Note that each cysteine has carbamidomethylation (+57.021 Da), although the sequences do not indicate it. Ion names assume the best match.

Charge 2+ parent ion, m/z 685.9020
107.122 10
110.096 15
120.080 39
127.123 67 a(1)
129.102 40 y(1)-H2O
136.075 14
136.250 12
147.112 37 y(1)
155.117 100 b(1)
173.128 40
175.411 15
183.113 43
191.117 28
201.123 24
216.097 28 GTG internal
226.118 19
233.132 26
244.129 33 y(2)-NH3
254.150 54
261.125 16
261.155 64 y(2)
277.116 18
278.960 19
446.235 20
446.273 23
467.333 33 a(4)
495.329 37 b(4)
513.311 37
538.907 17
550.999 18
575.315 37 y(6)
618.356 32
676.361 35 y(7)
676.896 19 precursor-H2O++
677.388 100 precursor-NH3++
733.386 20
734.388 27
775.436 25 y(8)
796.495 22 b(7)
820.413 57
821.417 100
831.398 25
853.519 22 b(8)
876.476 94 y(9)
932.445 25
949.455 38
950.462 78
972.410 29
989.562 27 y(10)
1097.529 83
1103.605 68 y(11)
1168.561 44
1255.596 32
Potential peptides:
1) (+26)-KINITVTGTGVNK: 85%
2) something unlisted: 15%
Calculated mass: 1369.7929 Da; Mass error: -2.5 ppm; Explained intensity: 45%; Source protein: Uncharacterized protein (PI172_0346, A0AAD1F6D8); Residues: 452-464

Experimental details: This one is from Prevotella intermedia ATCC 25611 = DSM 20706. Recorded for this sample: strain: ATCC 25611. Protease: trypsin. Instrument: Orbitrap Fusion Lumos.